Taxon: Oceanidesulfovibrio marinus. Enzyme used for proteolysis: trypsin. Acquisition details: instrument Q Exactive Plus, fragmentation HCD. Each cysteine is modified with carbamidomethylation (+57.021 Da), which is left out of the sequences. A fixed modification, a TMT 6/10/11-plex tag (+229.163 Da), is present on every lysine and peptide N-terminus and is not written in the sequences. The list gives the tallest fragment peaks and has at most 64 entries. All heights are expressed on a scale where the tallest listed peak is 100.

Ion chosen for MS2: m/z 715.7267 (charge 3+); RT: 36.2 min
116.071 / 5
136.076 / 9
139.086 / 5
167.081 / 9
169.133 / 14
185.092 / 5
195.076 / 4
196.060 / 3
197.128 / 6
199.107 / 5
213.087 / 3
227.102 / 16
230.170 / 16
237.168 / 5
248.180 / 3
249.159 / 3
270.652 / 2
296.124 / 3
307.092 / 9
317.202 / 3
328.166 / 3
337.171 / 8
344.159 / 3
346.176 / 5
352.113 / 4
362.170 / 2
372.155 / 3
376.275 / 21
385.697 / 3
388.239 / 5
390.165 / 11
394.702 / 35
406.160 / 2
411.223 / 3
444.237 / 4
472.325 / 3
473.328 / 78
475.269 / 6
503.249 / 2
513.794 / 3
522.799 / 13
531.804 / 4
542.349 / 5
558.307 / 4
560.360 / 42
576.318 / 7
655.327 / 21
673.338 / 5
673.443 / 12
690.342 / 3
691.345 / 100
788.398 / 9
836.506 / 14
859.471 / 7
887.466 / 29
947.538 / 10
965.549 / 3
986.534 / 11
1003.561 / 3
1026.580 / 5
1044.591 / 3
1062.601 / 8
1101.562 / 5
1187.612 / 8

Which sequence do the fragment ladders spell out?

The precursor at m/z 715.7267, charge 3+, has a neutral mass of 2144.158 Da.

Start at 19.018 (water plus a proton) and follow the y series from the C-terminus:
y1 376.275: +357.257 = K(+229.16)
y2 473.328: +97.053 = P
y3 560.360: +87.032 = S
y4 673.443: +113.083 = L/I
y5 836.506: +163.063 = Y
y6 965.549: +129.043 = E
y7 1062.601: +97.052 = P
From the last y ion to the whole peptide (MH+): 1082.56 = an unassigned stretch

b ions: N-terminus first, starting mass one proton (1.007):
b1 317.202: +316.195 = S with the terminal +229.16
b2 388.239: +71.037 = A
b3 475.269: +87.030 = S
b4 576.318: +101.049 = T
b5 691.345: +115.027 = D
b6 788.398: +97.053 = P
b7 887.466: +99.068 = V
b8 986.534: +99.068 = V

Joining the ladders at b 986.534 and y 1062.601: 97.04 = N(-17.03)

SASTDPVVN[Ammonia-loss]PEYISPK matches; calculated mass 2144.141 Da. Telling L from I takes more than these masses.

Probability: 0.90
Ions assigned: 136.076 -> imm. Y, 167.081 -> internal N[Ammonia-loss]P-CO, 169.133 -> internal PV-CO, 185.092 -> internal SP, 195.076 -> internal N[Ammonia-loss]P, 197.128 -> internal PV, 199.107 -> internal PE-CO, 213.087 -> internal DP, 227.102 -> internal PE, 230.170 -> whole tag, 237.168 -> y2++, 317.202 -> b1, 372.155 -> internal PEY-H2O, 376.275 -> y1, 388.239 -> b2, 390.165 -> internal PEY, 411.223 -> internal DPVV, 473.328 -> y2, 475.269 -> b3, 503.249 -> internal PEYI, 522.799 -> y7-H2O++, 531.804 -> y7++, 542.349 -> y3-H2O, 558.307 -> b4-H2O, 560.360 -> y3, 576.318 -> b4, 673.338 -> b5-H2O, 673.443 -> y4, 691.345 -> b5, 788.398 -> b6, 836.506 -> y5, 859.471 -> a7, 887.466 -> b7, 947.538 -> y6-H2O, 965.549 -> y6, 986.534 -> b8, 1044.591 -> y7-H2O, 1062.601 -> y7